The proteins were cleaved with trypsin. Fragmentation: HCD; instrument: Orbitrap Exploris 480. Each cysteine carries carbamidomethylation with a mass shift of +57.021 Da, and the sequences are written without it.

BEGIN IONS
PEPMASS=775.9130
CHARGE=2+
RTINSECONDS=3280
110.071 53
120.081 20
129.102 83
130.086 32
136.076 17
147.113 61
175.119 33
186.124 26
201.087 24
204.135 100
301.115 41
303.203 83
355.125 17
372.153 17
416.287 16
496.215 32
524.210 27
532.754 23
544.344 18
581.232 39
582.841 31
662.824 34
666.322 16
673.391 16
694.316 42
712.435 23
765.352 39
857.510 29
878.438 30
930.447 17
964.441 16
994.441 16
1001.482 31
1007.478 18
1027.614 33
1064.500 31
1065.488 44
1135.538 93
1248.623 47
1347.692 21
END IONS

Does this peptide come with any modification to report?
None.

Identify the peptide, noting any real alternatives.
{"AEADHGIAIEGAIVGK": "99%"}

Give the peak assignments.
110.071 -> imm(H) | 129.102 -> y1-H2O | 130.086 -> y1-NH3 | 147.113 -> y1 | 186.124 -> y2-H2O | 201.087 -> b2 | 204.135 -> y2 | 303.203 -> y3 | 416.287 -> y4 | 496.215 -> a5 | 524.210 -> b5 | 532.754 -> b11++ | 544.344 -> y6 | 581.232 -> b6 | 582.841 -> y12++ | 666.322 -> a7 | 673.391 -> y7 | 694.316 -> b7 | 765.352 -> b8 | 857.510 -> y9 | 878.438 -> b9 | 1007.478 -> b10 | 1027.614 -> y11 | 1064.500 -> b11 | 1135.538 -> b12 | 1248.623 -> b13 | 1347.692 -> b14